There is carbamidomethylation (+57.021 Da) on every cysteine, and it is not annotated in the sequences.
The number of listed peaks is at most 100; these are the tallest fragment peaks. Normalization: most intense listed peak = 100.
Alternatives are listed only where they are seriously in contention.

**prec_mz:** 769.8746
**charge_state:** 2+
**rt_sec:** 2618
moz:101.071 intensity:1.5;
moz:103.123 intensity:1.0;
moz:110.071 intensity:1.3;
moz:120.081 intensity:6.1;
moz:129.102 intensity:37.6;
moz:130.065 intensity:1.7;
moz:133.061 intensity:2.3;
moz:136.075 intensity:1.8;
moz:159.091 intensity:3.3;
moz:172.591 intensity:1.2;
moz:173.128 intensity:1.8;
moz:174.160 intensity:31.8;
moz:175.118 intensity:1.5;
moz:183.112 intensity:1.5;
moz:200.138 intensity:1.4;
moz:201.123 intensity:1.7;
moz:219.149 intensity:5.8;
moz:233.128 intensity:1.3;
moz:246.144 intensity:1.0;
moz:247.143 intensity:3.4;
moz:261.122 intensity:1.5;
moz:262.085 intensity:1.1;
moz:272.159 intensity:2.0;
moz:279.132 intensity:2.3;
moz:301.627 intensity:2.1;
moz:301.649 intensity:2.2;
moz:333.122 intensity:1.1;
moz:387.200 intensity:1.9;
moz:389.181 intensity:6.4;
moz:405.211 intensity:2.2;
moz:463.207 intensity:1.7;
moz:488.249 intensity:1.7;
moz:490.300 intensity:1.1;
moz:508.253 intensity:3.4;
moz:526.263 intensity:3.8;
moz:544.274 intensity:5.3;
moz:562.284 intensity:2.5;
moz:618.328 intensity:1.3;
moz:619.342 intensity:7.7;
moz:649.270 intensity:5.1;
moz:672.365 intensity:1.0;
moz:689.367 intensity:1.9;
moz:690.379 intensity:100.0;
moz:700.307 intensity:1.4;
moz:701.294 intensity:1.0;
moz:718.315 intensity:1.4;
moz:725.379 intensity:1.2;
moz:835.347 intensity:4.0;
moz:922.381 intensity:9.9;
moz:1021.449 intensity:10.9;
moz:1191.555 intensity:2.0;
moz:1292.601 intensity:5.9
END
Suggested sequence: FVTGIVSWGEGCAR
Conf.: very strong
Runners-up: none in contention
Modifications: only the fixed ones
Molecular formula: C68H103N19O20S
Monoisotopic mass: 1537.7347 Da
Precursor error: -0.1 ppm
Bond coverage: 9 of 13
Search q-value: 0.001
From protein: coagulation factor Xa (f10.L, Q6PAG2)
Residues: 423-436
Organism: Xenopus laevis
Neutral mass: 1537.735 Da
Cleavage: one end was not made by the enzyme
Stretches of unproven order: F1-V2, G9-E10, G11-A13
Labelled peaks:
y9 1021.449
y8 922.381
imm. F 120.081
y12 1292.601
a2 219.149
y6 649.270
y7 835.347
b2 247.143
imm. W 159.091
b4 405.211
y11 1191.555
int. TGI 272.159
b4-H2O 387.200
y4 463.207
y1 175.118

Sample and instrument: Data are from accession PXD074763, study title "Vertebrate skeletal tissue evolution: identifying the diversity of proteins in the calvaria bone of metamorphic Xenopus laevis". Source species: Xenopus laevis. The enzyme used for digestion was trypsin. Fragment spectra were generated by HCD and measured on Q Exactive HF-X.